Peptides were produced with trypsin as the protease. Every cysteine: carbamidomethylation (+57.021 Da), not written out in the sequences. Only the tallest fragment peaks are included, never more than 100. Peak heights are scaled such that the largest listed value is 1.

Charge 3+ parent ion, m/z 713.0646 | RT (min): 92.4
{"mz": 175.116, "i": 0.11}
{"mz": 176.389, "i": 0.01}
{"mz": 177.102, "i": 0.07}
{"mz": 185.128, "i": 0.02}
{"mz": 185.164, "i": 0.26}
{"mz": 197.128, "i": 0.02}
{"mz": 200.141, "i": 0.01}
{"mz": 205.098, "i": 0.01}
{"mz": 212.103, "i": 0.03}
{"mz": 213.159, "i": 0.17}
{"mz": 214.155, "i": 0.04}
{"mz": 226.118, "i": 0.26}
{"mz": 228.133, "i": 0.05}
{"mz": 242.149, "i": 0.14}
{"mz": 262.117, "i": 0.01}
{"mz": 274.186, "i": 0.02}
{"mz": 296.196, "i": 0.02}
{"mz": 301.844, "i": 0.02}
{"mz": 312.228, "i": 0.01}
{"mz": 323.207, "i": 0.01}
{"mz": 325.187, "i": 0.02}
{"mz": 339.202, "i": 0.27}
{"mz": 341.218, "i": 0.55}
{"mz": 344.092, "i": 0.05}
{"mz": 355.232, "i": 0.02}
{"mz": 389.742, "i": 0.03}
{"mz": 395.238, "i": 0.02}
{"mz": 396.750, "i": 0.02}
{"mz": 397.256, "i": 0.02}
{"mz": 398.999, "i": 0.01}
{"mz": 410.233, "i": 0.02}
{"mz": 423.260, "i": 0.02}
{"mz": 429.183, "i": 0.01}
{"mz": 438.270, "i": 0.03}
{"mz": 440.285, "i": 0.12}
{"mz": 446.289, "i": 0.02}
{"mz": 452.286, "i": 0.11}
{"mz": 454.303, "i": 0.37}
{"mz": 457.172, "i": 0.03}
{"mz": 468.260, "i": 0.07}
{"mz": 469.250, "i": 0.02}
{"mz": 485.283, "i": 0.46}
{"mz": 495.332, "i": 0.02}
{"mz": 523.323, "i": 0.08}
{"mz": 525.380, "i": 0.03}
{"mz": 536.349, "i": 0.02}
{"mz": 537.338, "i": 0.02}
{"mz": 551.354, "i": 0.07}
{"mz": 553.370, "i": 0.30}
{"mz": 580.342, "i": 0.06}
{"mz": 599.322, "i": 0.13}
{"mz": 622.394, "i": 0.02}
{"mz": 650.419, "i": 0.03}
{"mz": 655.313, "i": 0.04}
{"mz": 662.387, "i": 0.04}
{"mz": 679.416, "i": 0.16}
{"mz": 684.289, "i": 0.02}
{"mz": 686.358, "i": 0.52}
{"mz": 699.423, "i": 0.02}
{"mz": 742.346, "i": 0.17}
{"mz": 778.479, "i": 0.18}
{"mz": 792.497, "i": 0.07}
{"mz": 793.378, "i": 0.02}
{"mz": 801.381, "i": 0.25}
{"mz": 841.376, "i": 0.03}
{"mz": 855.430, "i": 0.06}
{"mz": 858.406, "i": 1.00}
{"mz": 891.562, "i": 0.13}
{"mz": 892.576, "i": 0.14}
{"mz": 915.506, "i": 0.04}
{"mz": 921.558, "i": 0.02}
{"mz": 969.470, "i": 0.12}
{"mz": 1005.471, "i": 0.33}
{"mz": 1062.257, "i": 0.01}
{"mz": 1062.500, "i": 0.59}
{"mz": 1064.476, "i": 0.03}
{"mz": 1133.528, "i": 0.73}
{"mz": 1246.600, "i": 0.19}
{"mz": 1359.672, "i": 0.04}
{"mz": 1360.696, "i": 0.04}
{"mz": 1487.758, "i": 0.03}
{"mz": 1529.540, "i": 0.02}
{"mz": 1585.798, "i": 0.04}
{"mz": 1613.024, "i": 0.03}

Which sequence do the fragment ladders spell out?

In neutral form, the 3+ precursor at m/z 713.0646 has a mass of 2136.172 Da.

y series, C-terminal end first, starting from the mass of water plus a proton (19.018):
y1 175.116: +156.098 = R
y2 274.186: +99.070 = V
y4 485.283: +211.097 = perhaps N + P (order unknown)
y5 599.322: +114.039 = N
y6 686.358: +87.036 = S
y7 801.381: +115.023 = D
y8 858.406: +57.025 = G
y9 1005.471: +147.065 = F
y10 1062.500: +57.029 = G
y11 1133.528: +71.028 = A
y12 1246.600: +113.072 = L/I
y14 1487.758: +241.158 = perhaps L/I + Q (order unknown)
From the last y ion to the intact peptide (MH+): 649.42 = a stretch that the mass alone does not identify

Beginning at a proton (1.007), read the b ions from the N-terminus:
b2 213.159: +212.152 = perhaps L/I + V (order unknown)
b3 341.218: +128.059 = Q
b4 454.303: +113.085 = L/I
b5 553.370: +99.067 = V
b6 650.419: +97.049 = P
b7 778.479: +128.060 = Q
b8 891.562: +113.083 = L/I

Putting the steps together: {212.152}QLVPQLLAGFGDSN{211.097}VR. This is not a full sequence. Leu and Ile weigh the same, so both are written L.

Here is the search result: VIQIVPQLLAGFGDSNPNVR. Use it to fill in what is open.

212.152: VI, 212.152 by calculation
211.097: PN, 211.096 by calculation
The peptide's calculated mass is 2136.169 Da.

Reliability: high
Matched peaks: 175.116 y1, 274.186 y2, 485.283 y4, 599.322 y5, 686.358 y6, 801.381 y7, 858.406 y8, 1005.471 y9, 1062.500 y10, 1133.528 y11, 1246.600 y12, 1487.758 y14, 213.159 b2, 341.218 b3, 454.303 b4, 553.370 b5, 650.419 b6, 778.479 b7, 891.562 b8, 468.260 y4-NH3, 841.376 y8-NH3, 323.207 b3-H2O, 536.349 b5-NH3, 185.164 a2, 177.102 int GF-CO, 185.128 int LA, 197.128 int VP, 205.098 int GF, 212.103 int NP, 214.155 int IQ-CO, 226.118 int PQ, 242.149 int IQ, 262.117 int GFG, 325.187 int VPQ, 339.202 int PQL, 355.232 int IQI, 438.270 int QIVP, 452.286 int PQLL, 523.323 int PQLLA, 580.342 int PQLLAG